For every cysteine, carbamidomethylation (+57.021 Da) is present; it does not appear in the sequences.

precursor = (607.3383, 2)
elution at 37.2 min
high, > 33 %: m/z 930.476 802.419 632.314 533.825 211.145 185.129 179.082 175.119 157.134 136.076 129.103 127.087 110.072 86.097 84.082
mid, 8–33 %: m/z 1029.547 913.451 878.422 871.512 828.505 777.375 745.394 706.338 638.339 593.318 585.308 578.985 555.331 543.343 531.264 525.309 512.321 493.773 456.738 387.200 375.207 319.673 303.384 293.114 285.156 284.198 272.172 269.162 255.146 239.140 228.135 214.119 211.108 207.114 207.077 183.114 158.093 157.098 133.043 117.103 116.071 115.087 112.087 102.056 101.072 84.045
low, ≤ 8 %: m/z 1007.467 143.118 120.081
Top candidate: AIVQGITGNQGR [very high]
Elemental formula: C50H88N18O17 | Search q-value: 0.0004 | Precursor neutral mass: 1212.662 Da | Order taken from the database: A1-I2, G8-G11
Assignments:
- immonium Q-NH3, 84.045
- immonium L/I, 86.097
- immonium Q, 101.072
- immonium R-NH3, 112.087
- a2, 157.134
- y1-NH3, 158.093
- y1, 175.119
- b2, 185.129
- int(VQ), 228.135
- b3, 284.198
- int(VQG), 285.156
- y9-H2O++, 456.738
- y5, 531.264
- y6, 632.314
- y7, 745.394
- y8, 802.419
- y9-NH3, 913.451
- y9, 930.476
- y10, 1029.547

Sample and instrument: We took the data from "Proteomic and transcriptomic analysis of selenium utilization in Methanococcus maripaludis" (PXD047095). Organism(s): Methanococcus maripaludis. The study asks which genes and proteins of the methanogenic archaeon Methanococcus maripaludis respond to selenium supply. Five replicate cultures grown with selenite (culture 0) were serially passaged eight times in selenium-free medium (cultures 1 to 8), and the proteome and transcriptome of selenium-adequate and selenium-depleted cells were compared. Selenium sources and putative transporter mutants were further tested with a reporter strain. Sample details: strain: JJ (DSM 2067); genome: CP026606; material: cells; medium: McSe medium. Proteolytic enzyme: trypsin. Mass spectrometer Q Exactive, fragmentation HCD.